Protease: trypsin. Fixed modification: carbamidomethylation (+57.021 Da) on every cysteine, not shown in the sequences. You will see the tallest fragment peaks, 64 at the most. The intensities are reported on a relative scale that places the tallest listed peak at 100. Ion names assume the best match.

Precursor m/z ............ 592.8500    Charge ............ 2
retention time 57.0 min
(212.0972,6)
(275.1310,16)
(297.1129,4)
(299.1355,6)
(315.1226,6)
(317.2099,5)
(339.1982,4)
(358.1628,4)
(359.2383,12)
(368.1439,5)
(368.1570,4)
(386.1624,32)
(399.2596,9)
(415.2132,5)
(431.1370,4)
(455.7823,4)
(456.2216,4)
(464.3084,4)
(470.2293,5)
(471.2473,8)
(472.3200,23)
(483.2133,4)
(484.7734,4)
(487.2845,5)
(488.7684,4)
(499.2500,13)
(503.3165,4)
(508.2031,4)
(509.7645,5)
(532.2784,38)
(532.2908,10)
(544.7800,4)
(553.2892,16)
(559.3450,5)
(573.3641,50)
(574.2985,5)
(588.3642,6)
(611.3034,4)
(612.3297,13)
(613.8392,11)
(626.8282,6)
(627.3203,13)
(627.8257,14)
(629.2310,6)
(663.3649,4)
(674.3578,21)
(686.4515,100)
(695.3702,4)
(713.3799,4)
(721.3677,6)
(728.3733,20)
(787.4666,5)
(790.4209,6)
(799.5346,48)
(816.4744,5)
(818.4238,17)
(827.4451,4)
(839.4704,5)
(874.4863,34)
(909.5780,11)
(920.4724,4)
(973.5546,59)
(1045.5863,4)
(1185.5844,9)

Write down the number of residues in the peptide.
The peptide has 11 residues.

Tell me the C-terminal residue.
That is arginine (R).

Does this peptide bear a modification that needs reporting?
None to report.

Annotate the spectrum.
- y3 +ALR, 359.2383
- y4 +L, 472.3200
- y5 +T, 573.3641
- y6 +I, 686.4515
- y7 +I, 799.5346
- b4, 386.1624
- b5 +I, 499.2500
- b6 +I, 612.3297
- b7 +T, 713.3799
- y8-H2O, 909.5780
- y8-NH3++, 455.7823
- b4-H2O, 368.1570
- b7-H2O, 695.3702
- ITLA internal, 399.2596

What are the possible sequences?
ADAQIITLALR
Confidence: very high